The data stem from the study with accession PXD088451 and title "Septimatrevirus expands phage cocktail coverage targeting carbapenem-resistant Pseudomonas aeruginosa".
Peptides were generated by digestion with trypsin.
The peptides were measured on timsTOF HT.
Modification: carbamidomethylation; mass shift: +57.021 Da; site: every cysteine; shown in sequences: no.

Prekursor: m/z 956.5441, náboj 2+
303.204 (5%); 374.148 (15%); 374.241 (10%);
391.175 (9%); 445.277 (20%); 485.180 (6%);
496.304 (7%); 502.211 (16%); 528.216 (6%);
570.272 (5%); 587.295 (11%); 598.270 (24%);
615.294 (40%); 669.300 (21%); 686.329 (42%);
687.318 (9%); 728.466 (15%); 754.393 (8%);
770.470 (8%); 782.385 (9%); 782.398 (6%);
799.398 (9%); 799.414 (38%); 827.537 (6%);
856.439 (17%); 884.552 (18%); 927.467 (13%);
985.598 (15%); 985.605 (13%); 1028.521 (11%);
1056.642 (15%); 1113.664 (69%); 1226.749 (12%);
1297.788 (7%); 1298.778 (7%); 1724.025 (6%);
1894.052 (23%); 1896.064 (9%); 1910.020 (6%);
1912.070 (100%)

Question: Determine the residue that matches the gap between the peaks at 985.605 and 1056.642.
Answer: Gap: 71.037 | Match: alanine (A) | Residue mass: 71.037

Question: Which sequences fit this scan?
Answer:
1. GMNAQLAIGATGVALVAAGVK (99%)

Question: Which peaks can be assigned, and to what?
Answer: 303.204 (y3), 374.148 (b4), 374.241 (y4), 445.277 (y5), 485.180 (b5-NH3), 502.211 (b5), 587.295 (a6), 598.270 (b6-NH3), 615.294 (b6), 669.300 (b7-NH3), 686.329 (b7), 728.466 (y8), 782.385 (b8-NH3), 799.414 (b8), 827.537 (y9), 856.439 (b9), 884.552 (y10), 927.467 (b10), 985.605 (y11), 1028.521 (b11), 1056.642 (y12), 1113.664 (y13), 1226.749 (y14), 1297.788 (y15), 1724.025 (y19), 1912.070 (parent)

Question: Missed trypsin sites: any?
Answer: None.